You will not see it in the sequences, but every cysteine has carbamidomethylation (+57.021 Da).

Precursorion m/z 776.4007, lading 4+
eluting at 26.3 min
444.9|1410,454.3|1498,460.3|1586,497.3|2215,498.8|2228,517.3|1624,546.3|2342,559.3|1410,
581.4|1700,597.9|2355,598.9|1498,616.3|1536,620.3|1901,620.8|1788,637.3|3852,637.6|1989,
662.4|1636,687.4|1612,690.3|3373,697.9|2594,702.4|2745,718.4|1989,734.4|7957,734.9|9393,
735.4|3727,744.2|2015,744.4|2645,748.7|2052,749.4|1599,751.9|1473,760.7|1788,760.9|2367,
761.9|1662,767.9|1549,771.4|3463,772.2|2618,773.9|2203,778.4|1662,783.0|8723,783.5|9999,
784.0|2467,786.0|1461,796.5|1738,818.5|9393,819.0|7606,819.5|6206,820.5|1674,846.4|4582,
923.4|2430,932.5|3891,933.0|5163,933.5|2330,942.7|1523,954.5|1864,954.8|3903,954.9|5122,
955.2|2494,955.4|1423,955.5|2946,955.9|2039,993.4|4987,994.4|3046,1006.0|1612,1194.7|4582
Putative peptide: LQGGAKRVIISAPSADAPMFVM(ox)GVNHEKY (prob. 90%)
Mods: oxidation on M22 | Chemical formula: C137H220N38O40S2 | Calculated monoisotopic mass: 3101.5790 Da | Precursor mass error: -1.7 ppm | Matched intensity: 36% | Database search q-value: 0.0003 | Source protein: Glyceraldehyde-3-phosphate dehydrogenase (GAPDH, P04406) | Observed mass: 3101.574 Da | Peptide ends: one end was not made by the enzyme
Explained peaks:
690.3: y5
846.4: y7 +GV
993.4: y8 +M(ox)
497.3: y8^2
620.3: y10^2 +FV
734.4: y12^2 +PM
954.9: y17^2
637.3: y17^3
1194.7: b12
597.9: b12^2
783.0: b16^2
818.5: b17^2 +A
932.5: b19^2 +PM
1006.0: b20^2 +F
559.3: y4-17
923.4: b9 or b19-18^2
994.4: y8 isotope

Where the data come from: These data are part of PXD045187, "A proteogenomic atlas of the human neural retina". Organism(s): Homo sapiens. Sample details: material: neural retina; clinical group: healthy (no visual impairment). Protease for the digest: chymotrypsin. Note that the instrument was timsTOF Pro 2. The fragment scans are low resolution (about ±0.5 m/z).